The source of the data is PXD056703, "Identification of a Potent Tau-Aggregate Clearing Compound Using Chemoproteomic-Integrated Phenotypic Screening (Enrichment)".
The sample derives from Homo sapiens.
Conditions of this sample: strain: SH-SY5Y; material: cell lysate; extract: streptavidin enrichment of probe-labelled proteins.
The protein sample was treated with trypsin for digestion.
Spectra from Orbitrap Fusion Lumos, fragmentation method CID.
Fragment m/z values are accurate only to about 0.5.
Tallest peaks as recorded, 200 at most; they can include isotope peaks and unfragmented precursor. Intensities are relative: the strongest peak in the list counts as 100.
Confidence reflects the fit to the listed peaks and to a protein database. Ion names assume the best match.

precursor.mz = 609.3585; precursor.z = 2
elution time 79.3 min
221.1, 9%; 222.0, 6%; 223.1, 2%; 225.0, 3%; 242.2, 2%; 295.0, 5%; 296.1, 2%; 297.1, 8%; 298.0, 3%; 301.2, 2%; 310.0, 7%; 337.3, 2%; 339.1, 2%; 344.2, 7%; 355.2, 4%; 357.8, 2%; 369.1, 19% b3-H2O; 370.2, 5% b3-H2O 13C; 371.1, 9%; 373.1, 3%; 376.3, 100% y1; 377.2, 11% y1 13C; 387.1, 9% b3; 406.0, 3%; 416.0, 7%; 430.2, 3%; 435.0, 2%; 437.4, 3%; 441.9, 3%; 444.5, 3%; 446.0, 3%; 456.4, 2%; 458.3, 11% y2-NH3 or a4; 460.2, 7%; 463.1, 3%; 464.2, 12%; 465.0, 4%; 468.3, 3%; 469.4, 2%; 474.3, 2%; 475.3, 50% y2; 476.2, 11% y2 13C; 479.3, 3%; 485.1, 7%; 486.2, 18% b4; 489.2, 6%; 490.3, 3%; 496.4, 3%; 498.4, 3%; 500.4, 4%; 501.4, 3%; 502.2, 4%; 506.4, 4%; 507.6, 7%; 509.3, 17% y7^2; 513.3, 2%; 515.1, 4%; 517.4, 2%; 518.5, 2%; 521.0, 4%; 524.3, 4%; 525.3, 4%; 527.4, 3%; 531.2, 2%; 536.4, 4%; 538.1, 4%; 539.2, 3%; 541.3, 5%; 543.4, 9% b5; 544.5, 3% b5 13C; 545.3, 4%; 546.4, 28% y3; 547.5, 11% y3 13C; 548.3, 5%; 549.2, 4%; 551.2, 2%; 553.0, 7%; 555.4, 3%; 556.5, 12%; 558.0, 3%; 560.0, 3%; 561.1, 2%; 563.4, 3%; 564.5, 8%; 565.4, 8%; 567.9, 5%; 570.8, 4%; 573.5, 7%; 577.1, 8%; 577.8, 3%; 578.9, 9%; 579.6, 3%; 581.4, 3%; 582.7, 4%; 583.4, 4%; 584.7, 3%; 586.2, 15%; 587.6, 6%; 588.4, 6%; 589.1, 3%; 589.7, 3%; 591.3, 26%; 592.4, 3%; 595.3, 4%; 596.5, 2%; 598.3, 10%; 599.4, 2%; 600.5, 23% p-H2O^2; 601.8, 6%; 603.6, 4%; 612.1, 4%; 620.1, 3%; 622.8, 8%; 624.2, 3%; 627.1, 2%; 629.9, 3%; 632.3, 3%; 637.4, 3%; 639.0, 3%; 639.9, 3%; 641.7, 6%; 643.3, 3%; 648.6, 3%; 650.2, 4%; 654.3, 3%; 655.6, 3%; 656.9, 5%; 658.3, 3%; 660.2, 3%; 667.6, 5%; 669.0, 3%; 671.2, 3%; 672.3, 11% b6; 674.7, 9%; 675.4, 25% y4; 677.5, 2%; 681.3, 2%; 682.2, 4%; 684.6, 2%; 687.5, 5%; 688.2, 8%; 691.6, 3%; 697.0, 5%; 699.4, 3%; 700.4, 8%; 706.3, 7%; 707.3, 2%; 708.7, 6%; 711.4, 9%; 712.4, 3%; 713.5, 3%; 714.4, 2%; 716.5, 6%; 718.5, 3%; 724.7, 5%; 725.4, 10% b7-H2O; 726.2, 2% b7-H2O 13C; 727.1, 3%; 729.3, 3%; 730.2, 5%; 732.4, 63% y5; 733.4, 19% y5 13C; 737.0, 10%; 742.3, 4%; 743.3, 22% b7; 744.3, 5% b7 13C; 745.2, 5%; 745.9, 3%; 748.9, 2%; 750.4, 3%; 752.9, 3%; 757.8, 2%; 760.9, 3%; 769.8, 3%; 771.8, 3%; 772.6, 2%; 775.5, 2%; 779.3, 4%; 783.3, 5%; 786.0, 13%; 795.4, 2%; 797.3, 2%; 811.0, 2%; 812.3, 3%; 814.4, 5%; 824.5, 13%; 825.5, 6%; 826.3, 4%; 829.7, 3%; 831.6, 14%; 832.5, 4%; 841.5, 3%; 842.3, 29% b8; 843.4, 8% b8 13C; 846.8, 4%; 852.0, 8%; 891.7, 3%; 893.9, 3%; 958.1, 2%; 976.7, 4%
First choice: ISWVGEAVK[TMT6plex]
How sure: 99%
PTMs: a TMT 6/10/11-plex tag on K9 | Molecular formula: C54[13C]4H93N12[15N]O15 | Calculated monoisotopic mass: 1216.7019 Da | Error: +0.5 ppm | Share of listed intensity explained: 40% | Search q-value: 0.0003 | From protein: DNA (cytosine-5)-methyltransferase 1 (DNMT1, P26358)